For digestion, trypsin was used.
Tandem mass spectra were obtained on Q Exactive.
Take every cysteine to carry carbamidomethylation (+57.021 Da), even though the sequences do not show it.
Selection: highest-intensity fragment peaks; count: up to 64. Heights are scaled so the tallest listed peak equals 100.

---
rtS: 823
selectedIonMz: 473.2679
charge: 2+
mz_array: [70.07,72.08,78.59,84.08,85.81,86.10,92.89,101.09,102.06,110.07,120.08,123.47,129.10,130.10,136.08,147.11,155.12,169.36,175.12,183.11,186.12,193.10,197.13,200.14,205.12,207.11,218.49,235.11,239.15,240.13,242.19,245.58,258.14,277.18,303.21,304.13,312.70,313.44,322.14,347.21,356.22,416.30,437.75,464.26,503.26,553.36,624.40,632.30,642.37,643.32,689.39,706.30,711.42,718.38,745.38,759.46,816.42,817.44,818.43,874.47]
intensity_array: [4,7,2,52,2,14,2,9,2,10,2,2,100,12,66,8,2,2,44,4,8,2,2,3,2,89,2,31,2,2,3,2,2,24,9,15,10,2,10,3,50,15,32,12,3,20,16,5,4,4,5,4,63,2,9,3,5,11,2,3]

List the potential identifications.
AYSAHLKR [99%]

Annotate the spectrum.
- y1, 175.12
- y2, 303.21
- y3, 416.30
- y4, 553.36
- y4²⁺, 277.18
- y5, 624.40
- y5²⁺, 312.70
- y6, 711.42
- y6²⁺, 356.22
- y7²⁺, 437.75
- b2, 235.11
- b3, 322.14
- b6, 643.32
- y6-H2O²⁺, 347.21
- b3-H2O, 304.13
- a2, 207.11
- p-H2O²⁺, 464.26
- LK internal, 242.19
- imm(K-NH3), 84.08
- imm(L/I), 86.10
- imm(H), 110.07
- imm(Y), 136.08

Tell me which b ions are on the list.
b2, b3 and b6.